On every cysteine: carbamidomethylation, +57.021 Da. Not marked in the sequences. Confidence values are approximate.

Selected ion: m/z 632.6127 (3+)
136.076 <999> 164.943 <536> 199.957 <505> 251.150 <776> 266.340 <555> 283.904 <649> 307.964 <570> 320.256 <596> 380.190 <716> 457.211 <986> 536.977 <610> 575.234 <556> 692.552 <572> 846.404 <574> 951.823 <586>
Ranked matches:
1) IHECQTNANEEIYM[Oxidation]K, probability 60%
Matched peaks: 136.08 immonium Y, 251.15 b2+, 380.19 b3+, 457.21 y3+

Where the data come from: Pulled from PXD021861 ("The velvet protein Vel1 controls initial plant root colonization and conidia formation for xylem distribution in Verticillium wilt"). The sample was sourced from Verticillium dahliae JR2. Digestion of the proteins employed trypsin. The instrument used was Q Exactive HF. Processing: isotope clusters collapsed and converted to charge 1; other peaks left as measured.